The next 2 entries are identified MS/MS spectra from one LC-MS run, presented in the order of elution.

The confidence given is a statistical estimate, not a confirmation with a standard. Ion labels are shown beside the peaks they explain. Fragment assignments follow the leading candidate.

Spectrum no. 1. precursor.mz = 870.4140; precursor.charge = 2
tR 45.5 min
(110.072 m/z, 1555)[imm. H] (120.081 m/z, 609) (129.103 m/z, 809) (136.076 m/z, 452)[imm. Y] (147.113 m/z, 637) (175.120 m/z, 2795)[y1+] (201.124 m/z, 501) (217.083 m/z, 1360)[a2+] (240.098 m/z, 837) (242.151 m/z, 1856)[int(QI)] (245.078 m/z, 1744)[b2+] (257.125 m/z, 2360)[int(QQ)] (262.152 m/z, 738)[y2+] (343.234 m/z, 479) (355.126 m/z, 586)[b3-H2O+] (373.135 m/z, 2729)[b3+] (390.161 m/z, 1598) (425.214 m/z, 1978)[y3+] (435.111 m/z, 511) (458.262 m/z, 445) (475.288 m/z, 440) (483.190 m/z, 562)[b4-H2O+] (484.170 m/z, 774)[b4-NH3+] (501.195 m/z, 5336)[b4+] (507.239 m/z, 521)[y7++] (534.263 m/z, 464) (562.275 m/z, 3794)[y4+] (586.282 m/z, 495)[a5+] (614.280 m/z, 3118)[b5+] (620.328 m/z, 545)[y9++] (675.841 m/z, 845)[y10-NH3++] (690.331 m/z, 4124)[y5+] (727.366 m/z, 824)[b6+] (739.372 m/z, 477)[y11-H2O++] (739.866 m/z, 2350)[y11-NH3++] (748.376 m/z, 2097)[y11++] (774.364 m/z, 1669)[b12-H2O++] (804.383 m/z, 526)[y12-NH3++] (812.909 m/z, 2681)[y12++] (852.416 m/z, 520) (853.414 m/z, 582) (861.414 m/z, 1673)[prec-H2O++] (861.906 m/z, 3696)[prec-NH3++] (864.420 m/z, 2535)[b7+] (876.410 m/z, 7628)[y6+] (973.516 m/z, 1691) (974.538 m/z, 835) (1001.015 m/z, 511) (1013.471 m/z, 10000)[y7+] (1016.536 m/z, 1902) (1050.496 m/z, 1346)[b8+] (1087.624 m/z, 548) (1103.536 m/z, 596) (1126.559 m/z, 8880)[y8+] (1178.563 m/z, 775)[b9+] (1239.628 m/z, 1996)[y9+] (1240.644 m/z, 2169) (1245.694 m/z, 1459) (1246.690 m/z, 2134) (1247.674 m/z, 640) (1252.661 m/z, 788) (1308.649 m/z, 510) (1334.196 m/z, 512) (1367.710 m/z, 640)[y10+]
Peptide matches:
1. DEQQILHWQHYSR (good)
Neutral mass: 1738.813 Da

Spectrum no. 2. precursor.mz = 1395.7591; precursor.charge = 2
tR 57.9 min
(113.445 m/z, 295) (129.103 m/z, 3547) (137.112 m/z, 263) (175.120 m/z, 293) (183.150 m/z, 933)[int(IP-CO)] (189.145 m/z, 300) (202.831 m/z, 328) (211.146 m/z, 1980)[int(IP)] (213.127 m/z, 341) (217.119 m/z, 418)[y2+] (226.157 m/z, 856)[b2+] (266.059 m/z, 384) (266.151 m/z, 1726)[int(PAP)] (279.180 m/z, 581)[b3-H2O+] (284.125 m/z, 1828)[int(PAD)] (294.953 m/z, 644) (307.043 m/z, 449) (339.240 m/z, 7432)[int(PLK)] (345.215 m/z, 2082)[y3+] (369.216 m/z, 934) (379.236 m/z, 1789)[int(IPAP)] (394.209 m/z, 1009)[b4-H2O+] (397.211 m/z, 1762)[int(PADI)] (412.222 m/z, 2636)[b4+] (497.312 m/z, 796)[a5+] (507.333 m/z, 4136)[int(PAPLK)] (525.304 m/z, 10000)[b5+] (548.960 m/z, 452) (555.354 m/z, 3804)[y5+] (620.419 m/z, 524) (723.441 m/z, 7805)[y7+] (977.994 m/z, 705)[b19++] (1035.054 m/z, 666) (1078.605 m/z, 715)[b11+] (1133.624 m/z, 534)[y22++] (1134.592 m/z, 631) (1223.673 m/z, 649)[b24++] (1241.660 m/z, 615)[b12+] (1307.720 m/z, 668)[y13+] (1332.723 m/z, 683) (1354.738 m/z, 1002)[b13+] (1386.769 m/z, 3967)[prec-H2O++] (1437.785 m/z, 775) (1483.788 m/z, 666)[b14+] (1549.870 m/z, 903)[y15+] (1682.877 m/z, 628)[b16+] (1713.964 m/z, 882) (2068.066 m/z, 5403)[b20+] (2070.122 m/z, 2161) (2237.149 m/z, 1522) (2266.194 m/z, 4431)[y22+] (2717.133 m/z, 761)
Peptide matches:
1. KPADIPQGSLAYLEQASANIPAPLKPT (firm)
Neutral mass: 2789.504 Da

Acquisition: The sample under study is from Homo sapiens. Fragmentation was carried out by HCD.